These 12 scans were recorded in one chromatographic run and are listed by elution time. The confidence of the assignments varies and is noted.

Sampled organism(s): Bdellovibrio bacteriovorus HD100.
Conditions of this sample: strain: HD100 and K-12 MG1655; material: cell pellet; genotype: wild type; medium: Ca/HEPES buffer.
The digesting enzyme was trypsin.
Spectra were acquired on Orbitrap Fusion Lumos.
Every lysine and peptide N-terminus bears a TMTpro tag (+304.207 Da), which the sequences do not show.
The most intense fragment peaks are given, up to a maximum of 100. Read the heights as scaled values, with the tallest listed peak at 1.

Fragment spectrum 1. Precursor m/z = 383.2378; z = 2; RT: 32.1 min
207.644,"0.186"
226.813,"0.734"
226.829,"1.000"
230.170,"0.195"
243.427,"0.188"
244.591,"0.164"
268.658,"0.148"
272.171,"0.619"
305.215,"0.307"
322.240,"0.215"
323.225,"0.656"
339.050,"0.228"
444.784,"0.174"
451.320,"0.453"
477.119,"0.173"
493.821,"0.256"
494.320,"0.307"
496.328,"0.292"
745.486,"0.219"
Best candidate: none found

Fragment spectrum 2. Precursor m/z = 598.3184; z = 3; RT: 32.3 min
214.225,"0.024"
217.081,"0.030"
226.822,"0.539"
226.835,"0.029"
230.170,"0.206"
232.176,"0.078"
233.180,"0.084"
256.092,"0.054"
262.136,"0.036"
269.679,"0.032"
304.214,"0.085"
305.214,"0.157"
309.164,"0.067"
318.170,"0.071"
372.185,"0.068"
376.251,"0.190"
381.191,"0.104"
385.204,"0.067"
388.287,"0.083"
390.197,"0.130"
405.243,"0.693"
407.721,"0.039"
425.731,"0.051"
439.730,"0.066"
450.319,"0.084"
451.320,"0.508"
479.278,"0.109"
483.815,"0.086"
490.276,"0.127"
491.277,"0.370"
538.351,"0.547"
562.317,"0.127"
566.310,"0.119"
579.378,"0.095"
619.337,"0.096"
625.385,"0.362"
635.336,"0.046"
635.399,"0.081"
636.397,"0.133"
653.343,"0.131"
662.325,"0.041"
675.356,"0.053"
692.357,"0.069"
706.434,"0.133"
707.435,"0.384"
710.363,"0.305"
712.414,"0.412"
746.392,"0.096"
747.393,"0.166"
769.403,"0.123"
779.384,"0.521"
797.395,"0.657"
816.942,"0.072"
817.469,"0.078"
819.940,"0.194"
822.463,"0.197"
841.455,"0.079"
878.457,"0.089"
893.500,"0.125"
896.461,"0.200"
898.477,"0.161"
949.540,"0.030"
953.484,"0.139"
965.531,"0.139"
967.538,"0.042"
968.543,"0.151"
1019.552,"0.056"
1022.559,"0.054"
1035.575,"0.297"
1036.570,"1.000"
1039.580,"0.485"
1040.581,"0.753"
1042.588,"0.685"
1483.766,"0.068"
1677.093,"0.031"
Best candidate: none found

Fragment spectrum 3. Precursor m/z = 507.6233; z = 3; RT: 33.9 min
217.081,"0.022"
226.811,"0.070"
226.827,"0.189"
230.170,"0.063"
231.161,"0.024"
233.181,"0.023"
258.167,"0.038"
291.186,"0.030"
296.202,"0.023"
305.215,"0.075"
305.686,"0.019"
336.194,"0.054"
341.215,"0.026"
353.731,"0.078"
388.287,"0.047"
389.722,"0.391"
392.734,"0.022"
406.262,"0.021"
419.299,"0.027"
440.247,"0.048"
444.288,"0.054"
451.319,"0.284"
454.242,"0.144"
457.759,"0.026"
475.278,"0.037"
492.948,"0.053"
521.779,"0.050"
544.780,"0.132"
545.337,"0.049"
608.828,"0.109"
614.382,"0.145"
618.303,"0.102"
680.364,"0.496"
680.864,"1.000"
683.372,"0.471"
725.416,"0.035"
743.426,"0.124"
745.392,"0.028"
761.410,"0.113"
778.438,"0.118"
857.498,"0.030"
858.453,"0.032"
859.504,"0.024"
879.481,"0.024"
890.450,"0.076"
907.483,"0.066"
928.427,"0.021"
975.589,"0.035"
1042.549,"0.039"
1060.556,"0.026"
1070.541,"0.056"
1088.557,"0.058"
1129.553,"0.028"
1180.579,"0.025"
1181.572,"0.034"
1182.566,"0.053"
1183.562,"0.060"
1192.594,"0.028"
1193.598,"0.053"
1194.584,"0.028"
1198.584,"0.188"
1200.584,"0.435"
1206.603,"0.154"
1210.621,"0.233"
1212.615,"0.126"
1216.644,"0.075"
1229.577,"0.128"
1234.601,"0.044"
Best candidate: RTTDEYK
Est. probability: 0.85
Next best: another sequence or form, probability 0.15
Explained peaks: b4++ = 389.722; y1 = 451.319; y2 = 614.382; b5++ = 454.242; y3 = 743.426; b4 = 778.438; b4-NH3 = 761.410; b5-NH3 = 890.450; whole tag = 305.215; b5 = 907.483; b6 = 1070.541; b2-NH3 = 545.337; a6 = 1042.549; y3-H2O = 725.416; y4 = 858.453; y6 = 1060.556; a5 = 879.481; b1++ = 231.161

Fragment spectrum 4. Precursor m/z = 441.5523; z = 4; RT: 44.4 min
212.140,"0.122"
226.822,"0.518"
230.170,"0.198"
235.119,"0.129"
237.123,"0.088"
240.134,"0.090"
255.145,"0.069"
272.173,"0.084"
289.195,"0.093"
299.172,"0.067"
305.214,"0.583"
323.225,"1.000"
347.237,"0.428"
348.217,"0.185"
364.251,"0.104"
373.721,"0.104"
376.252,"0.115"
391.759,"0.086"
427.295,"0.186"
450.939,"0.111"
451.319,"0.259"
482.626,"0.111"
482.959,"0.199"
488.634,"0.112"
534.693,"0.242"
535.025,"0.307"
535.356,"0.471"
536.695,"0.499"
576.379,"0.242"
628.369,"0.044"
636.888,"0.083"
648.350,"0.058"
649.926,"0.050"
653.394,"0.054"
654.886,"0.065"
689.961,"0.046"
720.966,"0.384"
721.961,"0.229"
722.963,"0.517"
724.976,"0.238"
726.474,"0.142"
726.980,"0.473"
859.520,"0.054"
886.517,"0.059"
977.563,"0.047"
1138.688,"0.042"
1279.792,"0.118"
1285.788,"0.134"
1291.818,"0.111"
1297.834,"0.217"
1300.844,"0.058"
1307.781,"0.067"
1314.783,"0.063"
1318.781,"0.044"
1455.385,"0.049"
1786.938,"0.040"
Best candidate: unknown

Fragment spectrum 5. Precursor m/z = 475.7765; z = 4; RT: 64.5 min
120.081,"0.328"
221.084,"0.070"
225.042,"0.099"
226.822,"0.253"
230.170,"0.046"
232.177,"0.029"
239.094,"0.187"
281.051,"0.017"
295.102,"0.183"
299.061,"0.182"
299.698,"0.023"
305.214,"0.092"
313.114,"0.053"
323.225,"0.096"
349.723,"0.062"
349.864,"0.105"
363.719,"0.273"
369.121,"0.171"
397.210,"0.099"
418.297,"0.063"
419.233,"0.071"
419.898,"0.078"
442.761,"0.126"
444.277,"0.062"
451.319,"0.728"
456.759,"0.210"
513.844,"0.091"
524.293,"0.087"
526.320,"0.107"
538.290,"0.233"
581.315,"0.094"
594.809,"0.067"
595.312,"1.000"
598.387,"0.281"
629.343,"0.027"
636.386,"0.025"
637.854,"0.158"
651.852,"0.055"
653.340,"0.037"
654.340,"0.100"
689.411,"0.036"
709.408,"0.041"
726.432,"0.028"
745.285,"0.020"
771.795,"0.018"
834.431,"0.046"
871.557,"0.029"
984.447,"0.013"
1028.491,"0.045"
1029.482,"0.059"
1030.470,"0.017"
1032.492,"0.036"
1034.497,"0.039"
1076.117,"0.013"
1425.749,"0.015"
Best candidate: RQHWYNLFK
Est. probability: 0.90
Explained peaks: b6++ = 595.312; y1 = 451.319; F immonium = 120.081; y2 = 598.387; b3++ = 363.719; b5++ = 538.290; b4++ = 456.759; b6+++ = 397.210; whole tag = 305.214; b7++ = 651.852; b3-NH3 = 709.408; b3 = 726.432; y2++ = 299.698

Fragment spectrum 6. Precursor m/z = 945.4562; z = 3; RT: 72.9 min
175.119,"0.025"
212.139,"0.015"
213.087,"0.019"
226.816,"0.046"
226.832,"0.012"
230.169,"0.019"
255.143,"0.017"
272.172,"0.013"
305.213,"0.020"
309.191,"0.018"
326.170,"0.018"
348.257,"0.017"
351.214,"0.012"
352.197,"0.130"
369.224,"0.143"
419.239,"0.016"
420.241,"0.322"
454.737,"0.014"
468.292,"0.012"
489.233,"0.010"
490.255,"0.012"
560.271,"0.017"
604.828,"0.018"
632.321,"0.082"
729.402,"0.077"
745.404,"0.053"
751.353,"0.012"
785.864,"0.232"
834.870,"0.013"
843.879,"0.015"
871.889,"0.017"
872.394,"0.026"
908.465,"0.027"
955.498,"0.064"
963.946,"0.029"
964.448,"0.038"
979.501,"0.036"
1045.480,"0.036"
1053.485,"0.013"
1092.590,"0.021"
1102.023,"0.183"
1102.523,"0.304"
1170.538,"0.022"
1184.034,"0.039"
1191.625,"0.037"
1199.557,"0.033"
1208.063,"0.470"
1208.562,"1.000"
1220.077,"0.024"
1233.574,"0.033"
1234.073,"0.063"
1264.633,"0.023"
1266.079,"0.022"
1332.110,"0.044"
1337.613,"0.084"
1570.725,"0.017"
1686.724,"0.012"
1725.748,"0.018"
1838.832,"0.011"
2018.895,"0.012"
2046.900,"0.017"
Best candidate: not identified

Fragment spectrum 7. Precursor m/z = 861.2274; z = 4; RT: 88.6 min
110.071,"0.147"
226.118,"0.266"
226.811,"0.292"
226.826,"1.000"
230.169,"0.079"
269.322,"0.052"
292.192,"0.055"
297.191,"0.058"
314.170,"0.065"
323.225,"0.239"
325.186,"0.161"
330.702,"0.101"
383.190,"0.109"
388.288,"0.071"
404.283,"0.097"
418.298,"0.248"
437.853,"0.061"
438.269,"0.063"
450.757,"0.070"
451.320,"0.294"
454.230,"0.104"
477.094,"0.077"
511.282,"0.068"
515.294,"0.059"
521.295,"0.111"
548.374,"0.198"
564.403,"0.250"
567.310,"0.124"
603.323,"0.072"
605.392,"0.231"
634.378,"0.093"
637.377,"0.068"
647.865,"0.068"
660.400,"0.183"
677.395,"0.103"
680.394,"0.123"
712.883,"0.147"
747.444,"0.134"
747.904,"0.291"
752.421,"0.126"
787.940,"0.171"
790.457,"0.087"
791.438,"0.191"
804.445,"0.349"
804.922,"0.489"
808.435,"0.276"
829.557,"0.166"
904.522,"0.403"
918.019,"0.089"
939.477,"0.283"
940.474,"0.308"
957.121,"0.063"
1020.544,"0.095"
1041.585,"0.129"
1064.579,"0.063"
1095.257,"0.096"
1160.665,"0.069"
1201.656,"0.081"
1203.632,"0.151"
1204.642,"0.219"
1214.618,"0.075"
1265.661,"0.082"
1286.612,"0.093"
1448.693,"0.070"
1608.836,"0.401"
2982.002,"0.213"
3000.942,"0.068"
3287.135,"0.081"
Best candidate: none found

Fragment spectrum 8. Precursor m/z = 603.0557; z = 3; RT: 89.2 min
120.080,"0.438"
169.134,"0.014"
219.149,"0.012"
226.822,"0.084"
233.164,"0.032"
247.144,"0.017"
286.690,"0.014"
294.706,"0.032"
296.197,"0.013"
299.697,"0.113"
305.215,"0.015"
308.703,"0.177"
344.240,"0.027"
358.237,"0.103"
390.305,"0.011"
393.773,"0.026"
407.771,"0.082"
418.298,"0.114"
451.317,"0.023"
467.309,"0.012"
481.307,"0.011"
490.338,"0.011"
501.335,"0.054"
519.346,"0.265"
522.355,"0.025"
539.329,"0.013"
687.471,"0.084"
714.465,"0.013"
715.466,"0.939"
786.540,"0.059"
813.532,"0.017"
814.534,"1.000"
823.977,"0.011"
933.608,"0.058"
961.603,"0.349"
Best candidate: VIVAVLDTGIAK
Est. probability: 0.75
Next best: another sequence or form, probability 0.25
Explained peaks: b4 = 687.471; b5 = 786.540; y2 = 522.355; y1 = 451.317; whole tag = 305.215

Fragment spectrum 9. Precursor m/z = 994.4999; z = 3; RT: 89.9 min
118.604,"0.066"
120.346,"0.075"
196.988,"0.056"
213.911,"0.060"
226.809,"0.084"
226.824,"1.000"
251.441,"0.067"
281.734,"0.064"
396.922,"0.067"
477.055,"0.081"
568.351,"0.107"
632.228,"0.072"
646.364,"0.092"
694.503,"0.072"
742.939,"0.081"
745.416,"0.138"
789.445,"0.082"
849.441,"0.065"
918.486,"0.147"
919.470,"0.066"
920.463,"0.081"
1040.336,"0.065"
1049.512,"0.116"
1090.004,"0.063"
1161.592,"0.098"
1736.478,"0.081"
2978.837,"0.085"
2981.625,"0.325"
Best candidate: unidentified

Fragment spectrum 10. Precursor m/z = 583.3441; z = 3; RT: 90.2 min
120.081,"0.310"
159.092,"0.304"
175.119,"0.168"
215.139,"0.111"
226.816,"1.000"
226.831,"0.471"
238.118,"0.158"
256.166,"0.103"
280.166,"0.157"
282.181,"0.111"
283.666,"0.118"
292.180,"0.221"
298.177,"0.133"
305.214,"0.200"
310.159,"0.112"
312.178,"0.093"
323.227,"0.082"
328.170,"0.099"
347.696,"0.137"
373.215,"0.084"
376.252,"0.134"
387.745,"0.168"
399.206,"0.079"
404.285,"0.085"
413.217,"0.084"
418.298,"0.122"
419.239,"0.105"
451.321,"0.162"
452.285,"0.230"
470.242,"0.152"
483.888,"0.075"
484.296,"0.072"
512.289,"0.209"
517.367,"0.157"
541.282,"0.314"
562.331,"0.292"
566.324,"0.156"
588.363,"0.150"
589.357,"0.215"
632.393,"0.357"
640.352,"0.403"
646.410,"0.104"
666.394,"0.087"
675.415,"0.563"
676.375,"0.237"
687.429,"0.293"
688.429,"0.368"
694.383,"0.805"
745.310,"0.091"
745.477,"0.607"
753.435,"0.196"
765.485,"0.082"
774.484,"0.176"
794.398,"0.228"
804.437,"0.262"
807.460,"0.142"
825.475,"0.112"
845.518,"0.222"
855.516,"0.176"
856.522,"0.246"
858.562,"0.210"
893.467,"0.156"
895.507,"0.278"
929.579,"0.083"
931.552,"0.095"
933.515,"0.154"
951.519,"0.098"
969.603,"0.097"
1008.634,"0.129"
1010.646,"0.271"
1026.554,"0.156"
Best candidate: AWLVAVQSGLPFR
Est. probability: 0.99
Explained peaks: b3 = 675.415; F immonium = 120.081; W immonium = 159.092; b2 = 562.331; y7 = 804.437; y6 = 676.375; b5 = 845.518; whole tag = 305.214; b4 = 774.484; y1 = 175.119; b1 = 376.252; y3 = 419.239

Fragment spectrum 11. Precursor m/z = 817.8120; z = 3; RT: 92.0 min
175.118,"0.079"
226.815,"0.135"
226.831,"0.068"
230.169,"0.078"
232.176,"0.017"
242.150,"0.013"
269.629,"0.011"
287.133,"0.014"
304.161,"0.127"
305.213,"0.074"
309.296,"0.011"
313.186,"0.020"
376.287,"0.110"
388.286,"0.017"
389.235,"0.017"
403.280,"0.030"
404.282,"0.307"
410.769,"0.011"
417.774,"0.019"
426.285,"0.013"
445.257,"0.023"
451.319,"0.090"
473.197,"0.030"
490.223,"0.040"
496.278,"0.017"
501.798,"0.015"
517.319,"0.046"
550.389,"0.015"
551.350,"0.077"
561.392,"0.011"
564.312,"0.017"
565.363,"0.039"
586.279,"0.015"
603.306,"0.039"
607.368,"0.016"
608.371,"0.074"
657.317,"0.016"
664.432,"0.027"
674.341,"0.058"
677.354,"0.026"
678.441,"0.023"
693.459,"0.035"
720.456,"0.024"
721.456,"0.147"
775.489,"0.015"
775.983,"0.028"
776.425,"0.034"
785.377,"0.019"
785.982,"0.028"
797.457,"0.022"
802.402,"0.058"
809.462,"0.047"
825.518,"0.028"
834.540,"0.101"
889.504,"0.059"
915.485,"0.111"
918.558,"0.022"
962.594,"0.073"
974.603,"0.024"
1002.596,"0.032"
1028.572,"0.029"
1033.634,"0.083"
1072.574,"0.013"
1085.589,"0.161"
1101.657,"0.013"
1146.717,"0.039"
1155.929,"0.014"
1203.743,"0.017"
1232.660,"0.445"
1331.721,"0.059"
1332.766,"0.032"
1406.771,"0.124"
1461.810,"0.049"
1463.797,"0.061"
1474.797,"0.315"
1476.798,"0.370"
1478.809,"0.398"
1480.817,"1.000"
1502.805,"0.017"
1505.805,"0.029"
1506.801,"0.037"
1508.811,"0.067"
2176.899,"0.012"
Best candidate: WADVILVAPATANFINK
Est. probability: 0.90
Explained peaks: y1 = 451.319; whole tag = 305.213; b5 = 889.504; y2 = 565.363; b4 = 776.425; y10-H2O = 1332.766; b6 = 1002.596; y4 = 825.518; b3 = 677.354; a6 = 974.603; y3 = 678.441; b7 = 1101.657

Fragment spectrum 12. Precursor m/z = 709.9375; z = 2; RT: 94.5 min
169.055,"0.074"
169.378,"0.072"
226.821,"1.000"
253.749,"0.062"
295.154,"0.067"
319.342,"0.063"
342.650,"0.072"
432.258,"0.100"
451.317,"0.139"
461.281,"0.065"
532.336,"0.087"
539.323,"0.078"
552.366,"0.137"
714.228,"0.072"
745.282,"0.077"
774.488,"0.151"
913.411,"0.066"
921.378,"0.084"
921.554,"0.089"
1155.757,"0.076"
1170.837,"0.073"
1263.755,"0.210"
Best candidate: no peptide assigned